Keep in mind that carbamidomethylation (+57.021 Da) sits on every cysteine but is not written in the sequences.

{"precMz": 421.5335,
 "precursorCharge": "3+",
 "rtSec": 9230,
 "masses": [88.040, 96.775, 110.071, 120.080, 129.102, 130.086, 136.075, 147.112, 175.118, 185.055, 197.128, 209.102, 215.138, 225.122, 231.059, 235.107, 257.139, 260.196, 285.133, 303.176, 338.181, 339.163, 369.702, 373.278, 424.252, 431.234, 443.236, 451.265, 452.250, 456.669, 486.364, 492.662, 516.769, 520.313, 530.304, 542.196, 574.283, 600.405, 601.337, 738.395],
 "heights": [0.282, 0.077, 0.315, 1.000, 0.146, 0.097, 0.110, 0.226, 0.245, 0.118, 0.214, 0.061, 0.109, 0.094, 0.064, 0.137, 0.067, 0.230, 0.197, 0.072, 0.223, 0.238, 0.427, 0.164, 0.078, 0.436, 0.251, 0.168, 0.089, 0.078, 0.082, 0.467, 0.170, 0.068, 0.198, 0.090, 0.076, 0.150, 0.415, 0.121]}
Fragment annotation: y1 +R (175.118), y2 +Q (303.176), y4 +GA (431.234), y5 +V (530.304), y6 +A (601.337), y7 +H (738.395), y7^2+ (369.702), y8^2+ +F (443.236), y9^2+ +F (516.769), y10^2+ +N[Deamidated] (574.283), b2 +DN[Deamidated] (231.059), y5-17^2+ (257.139), a1 (88.040), internal HA (209.102), internal FH (285.133), immonium H (110.071), immonium F (120.080)
Match: DN[Deamidated]FFHAVGAQR 99%
Mods: deamidation on N2
Elemental formula: C56H79N17O17
Explained intensity: 56%
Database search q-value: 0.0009
Measured neutral mass: 1261.579 Da
Order taken from the database: G8-A9

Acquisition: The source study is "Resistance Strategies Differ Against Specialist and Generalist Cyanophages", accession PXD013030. Sample details: organism: Synechococcus; treatment: cyanophage infection. enzyme=trypsin. Run on Q Exactive, fragmented with HCD.